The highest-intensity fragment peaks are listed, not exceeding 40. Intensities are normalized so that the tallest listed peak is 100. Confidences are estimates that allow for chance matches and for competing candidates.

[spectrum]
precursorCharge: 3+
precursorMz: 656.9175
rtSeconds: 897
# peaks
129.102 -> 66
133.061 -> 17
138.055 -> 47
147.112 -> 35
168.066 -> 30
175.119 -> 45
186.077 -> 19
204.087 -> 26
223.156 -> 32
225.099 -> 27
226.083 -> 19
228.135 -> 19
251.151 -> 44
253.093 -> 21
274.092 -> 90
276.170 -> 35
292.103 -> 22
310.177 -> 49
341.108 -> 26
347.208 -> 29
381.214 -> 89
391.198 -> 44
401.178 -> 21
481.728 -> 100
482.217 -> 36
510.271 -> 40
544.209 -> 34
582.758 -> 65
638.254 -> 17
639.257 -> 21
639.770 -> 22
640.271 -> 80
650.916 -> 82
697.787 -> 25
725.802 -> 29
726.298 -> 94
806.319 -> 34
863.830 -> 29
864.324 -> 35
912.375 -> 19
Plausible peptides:
1. QNDC[Carbamidomethyl]GDN[Deamidated]SDERNC[Carbamidomethyl]VER, probability 0.95
Modifications: carbamidomethylation on C4, deamidation on N7 and carbamidomethylation on C13
Molecular formula: C71H113N27O35S2
Intensity explained: 42%
Bond coverage: 8 of 15
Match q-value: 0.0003
Neutral mass: 1967.731 Da
Peak annotations:
481.728	y7++
726.298	y12++
650.916	parent-H2O+++
640.271	y10++
582.758	y9++
175.119	y1
864.324	y14++ isotope
806.319	y13++
863.830	y14++
225.099	b2-H2O
341.108	b3-NH3
697.787	y11++
401.178	int DER
226.083	b2-NH3

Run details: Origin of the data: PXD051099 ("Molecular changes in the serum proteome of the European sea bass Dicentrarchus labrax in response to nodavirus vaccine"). The sample comes from Dicentrarchus labrax. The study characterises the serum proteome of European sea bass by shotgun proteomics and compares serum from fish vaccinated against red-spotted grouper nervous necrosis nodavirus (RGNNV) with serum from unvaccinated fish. Proteolysis: trypsin. Acquisition instrument: Orbitrap Exploris 480.